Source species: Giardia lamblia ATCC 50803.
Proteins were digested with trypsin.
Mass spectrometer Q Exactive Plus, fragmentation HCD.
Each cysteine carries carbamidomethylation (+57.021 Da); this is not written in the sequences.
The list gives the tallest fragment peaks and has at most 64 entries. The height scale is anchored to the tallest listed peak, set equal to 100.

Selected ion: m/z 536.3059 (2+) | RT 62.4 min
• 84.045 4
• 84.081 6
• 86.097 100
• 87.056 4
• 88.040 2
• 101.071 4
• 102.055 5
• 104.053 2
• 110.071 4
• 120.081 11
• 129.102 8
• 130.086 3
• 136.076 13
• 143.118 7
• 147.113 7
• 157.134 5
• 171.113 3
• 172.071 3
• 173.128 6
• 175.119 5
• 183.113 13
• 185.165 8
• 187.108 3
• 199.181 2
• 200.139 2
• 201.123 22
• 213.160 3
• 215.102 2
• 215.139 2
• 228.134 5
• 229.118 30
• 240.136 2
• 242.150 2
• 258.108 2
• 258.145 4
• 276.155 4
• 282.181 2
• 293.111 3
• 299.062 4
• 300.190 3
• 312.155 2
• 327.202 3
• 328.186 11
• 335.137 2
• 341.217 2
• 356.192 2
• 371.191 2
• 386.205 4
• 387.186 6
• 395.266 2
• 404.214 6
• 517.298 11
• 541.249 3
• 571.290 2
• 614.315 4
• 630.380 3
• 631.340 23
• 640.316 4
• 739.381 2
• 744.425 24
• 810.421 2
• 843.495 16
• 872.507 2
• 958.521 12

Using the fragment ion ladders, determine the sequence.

The 2+ precursor at m/z 536.3059 corresponds to a neutral mass of 1070.597 Da.

In the y series, reading runs from the C-terminus and begins at water plus a proton (19.018):
y1 147.113: +128.095 = K
y2 276.155: +129.042 = E
y3 404.214: +128.059 = Q
y4 517.298: +113.084 = L/I
y5 631.340: +114.042 = N
y6 744.425: +113.085 = L/I
y7 843.495: +99.070 = V
y8 958.521: +115.026 = D
From the last y ion up to MH+: 113.08 = L/I

b ladder from the N-terminus, baseline proton = 1.007:
b2 229.118: +228.111 = tentatively D + L/I, or E + V, or M + P, order unknown
b3 328.186: +99.068 = V

Answer: the peptide is LDVLNLQEK, with calculated mass 1070.597 Da. Caveat: nothing in these steps tells L from I.

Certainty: secure
Fragment assignments: y1 (147.11), y2 (276.16), y3 (404.21), y4 (517.30), y5 (631.34), y6 (744.43), y7 (843.50), y8 (958.52), b2 (229.12), b3 (328.19), y1-H2O (129.10), y1-NH3 (130.09), y2-H2O (258.15), y3-H2O (386.21), y3-NH3 (387.19), y5-NH3 (614.32), a2 (201.12), a3 (300.19), int VL-CO (185.17), int DV-CO (187.11), int LN-CO (200.14), int VL (213.16), int DV (215.10), int LN (228.13), int LQ (242.15), int QE (258.11), int VLN (327.20), int LNL (341.22), int NLQ (356.19), int LQE (371.19), immonium E-H2O (84.05), immonium K-NH3 (84.08), immonium L/I (86.10), immonium N (87.06), immonium D (88.04), immonium Q (101.07), immonium E (102.06)